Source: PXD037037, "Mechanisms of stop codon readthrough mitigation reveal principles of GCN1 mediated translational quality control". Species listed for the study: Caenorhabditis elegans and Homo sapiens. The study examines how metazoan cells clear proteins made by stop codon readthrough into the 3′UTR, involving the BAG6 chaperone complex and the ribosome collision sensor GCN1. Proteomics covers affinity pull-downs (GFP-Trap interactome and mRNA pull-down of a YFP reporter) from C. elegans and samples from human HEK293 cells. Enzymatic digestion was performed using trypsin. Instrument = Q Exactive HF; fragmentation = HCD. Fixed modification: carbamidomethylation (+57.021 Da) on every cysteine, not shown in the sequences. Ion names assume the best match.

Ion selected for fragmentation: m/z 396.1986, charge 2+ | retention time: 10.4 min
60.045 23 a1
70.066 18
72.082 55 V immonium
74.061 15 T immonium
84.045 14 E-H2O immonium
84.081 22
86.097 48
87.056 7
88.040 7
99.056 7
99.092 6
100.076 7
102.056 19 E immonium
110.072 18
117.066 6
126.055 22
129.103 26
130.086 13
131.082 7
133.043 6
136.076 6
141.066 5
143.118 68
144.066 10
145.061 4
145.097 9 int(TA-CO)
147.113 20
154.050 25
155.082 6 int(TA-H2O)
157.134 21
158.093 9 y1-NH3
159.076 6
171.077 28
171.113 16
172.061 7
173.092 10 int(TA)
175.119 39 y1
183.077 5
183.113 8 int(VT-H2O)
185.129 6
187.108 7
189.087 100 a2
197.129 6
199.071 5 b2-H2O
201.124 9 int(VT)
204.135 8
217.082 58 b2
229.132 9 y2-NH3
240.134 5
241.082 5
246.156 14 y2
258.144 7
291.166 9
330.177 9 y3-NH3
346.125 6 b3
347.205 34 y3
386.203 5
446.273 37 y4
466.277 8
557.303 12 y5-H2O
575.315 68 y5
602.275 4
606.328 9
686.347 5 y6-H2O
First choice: SEEVTAR
Confidence in the match: 99%
Other possibilities: n/a
Mods: none
Elemental formula: C31H54N10O14
Calculated mass: 790.3821 Da
Matched intensity: 52%
Backbone bonds with an ion: 5 of 6
Precursor neutral mass: 790.383 Da
Order not fixed by the main ion series: S1-E2